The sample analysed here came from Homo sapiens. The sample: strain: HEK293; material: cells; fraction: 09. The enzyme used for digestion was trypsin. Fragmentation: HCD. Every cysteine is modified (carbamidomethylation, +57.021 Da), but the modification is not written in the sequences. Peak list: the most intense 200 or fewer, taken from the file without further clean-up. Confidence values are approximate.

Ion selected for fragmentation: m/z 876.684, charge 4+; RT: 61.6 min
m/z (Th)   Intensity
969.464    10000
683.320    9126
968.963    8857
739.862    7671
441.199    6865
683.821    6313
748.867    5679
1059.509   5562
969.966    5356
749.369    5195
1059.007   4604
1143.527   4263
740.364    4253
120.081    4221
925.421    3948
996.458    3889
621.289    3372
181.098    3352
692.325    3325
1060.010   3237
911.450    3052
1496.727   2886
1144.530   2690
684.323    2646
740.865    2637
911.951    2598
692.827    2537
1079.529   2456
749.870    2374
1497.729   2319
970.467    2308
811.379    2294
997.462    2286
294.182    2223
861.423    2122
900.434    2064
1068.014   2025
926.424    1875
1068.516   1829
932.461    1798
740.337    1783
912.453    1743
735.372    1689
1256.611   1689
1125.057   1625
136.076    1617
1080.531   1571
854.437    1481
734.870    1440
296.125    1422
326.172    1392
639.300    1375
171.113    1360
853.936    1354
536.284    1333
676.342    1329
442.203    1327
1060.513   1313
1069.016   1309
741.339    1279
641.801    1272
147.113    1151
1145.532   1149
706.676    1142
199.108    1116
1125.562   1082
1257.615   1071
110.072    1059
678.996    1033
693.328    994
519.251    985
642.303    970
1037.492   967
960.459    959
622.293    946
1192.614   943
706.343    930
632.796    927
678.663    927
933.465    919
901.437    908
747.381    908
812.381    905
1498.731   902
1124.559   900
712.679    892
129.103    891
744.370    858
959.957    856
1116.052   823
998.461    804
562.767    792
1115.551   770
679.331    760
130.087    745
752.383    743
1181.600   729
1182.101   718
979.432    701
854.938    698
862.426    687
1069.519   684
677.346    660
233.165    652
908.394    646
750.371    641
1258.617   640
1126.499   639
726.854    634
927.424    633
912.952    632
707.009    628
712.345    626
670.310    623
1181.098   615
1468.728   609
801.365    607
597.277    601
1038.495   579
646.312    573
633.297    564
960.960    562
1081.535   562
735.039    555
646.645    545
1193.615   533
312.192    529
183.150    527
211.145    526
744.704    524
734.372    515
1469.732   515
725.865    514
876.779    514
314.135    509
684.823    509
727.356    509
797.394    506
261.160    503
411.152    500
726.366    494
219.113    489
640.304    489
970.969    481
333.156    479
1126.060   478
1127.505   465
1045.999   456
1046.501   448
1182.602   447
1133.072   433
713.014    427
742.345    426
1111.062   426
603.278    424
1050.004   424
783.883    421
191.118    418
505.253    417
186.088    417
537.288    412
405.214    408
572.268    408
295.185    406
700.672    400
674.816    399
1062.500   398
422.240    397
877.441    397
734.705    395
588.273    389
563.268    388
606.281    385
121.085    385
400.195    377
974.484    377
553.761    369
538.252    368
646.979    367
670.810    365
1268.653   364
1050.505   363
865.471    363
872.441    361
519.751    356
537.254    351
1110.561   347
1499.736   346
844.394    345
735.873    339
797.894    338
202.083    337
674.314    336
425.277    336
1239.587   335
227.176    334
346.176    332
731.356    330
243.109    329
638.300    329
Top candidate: RNEHTYVHSSATIPLDDPTLLFANAGM[Oxidation]NQFK
ID confidence: 99%
Modifications: oxidation on M27
Molecular formula: C154H235N43O49S
Monoisotopic mass: 3502.6940 Da
Source protein: Alanine--tRNA ligase, cytoplasmic (AARS1, P49588)
Residues: 20-50
Annotated peaks:
147.113 y1+
294.182 y2+
422.240 y3+
536.284 y4+
683.320 y5+
740.337 y6+
811.379 y7+
925.421 y8+
996.458 y9+
1143.527 y10+
572.268 y10++
1256.611 y11+
400.195 b3+
537.254 b4+
638.300 b5+
801.365 b6+
900.434 b7+
1037.492 b8+
519.251 b8++
562.767 b9++
606.281 b10++
641.801 b11++
692.325 b12++
1496.727 b13+
748.867 b13++
797.394 b14++
853.936 b15++
911.450 b16++
968.963 b17++
646.312 b17+++
678.663 b18+++
1068.014 b19++
712.345 b19+++
1124.559 b20++
1181.098 b21++
129.103 y1-H2O+
130.087 y1-NH3+
405.214 y3-NH3+
676.342 y6-CH4SO+
747.381 y7-CH4SO+
861.423 y8-CH4SO+
908.394 y8-NH3+
932.461 y9-CH4SO+
979.432 y9-NH3+
1079.529 y10-CH4SO+
1126.499 y10-NH3+
1192.614 y11-CH4SO+
1239.587 y11-NH3+
553.761 b9-H2O++
597.277 b10-H2O++
632.796 b11-H2O++
739.862 b13-H2O++
959.957 b17-H2O++
1059.007 b19-H2O++
1115.551 b20-H2O++
872.441 a7+
1468.728 a13+
171.113 int(PT-CO)
181.098 int(PT-H2O)
183.150 int(IP-CO)
186.088 int(AN)
191.118 int(FA-CO)
199.108 int(PT)
211.145 int(IP)
219.113 int(FA)
227.176 int(LL)
233.165 int(LF-CO)
243.109 int(NQ)
261.160 int(LF)
296.125 int(DPT-H2O)
312.192 int(TIP)
314.135 int(DPT)
326.172 int(PLD)
333.156 int(FAN)
425.277 int(TIPL)
441.199 int(PLDD)
538.252 int(PLDDP)
639.300 int(PLDDPT)
110.072 imm(H)
120.081 imm(F)
136.076 imm(Y)
121.085 imm(F) isotope
295.185 y2+ isotope
442.203 int(PLDD) isotope
519.751 b8++ isotope
537.288 y4+ isotope
563.268 b9++ isotope
633.297 b11-H2O++ isotope
640.304 int(PLDDPT) isotope
642.303 b11++ isotope
646.645 b17+++ isotope
646.979 b17+++ 2nd isotope
677.346 y6-CH4SO+ isotope
678.996 b18+++ isotope
679.331 b18+++ 2nd isotope
684.323 y5+ isotope
692.827 b12++ isotope
693.328 b12++ 2nd isotope
712.679 b19+++ isotope
713.014 b19+++ 2nd isotope
740.364 b13-H2O++ isotope
740.865 b13-H2O++ 2nd isotope
741.339 y6+ isotope
742.345 y6+ 2nd isotope
749.369 b13++ isotope
749.870 b13++ 2nd isotope
750.371 b13++ 3rd isotope
797.894 b14++ isotope
812.381 y7+ isotope
854.437 b15++ isotope
854.938 b15++ 2nd isotope
862.426 y8-CH4SO+ isotope
901.437 b7+ isotope
911.951 b16++ isotope
912.453 b16++ 2nd isotope
912.952 b16++ 3rd isotope
926.424 y8+ isotope
927.424 y8+ 2nd isotope
933.465 y9-CH4SO+ isotope
960.459 b17-H2O++ isotope
960.960 b17-H2O++ 2nd isotope
969.464 b17++ isotope
969.966 b17++ 2nd isotope
970.467 b17++ 3rd isotope
997.462 y9+ isotope
998.461 y9+ 2nd isotope
1038.495 b8+ isotope
1059.509 b19-H2O++ isotope
1060.010 b19-H2O++ 2nd isotope
1060.513 b19-H2O++ 3rd isotope
1068.516 b19++ isotope
1069.016 b19++ 2nd isotope
1069.519 b19++ 3rd isotope
1080.531 y10-CH4SO+ isotope
1081.535 y10-CH4SO+ 2nd isotope
1116.052 b20-H2O++ isotope
1125.057 b20++ isotope
1125.562 b20++ 2nd isotope
1126.060 b20++ 3rd isotope
1127.505 y10-NH3+ isotope
1144.530 y10+ isotope
1145.532 y10+ 2nd isotope
1181.600 b21++ isotope
1182.101 b21++ 2nd isotope
1182.602 b21++ 3rd isotope
1193.615 y11-CH4SO+ isotope
1257.615 y11+ isotope
1258.617 y11+ 2nd isotope
1469.732 a13+ isotope
1497.729 b13+ isotope
1498.731 b13+ 2nd isotope
1499.736 b13+ 3rd isotope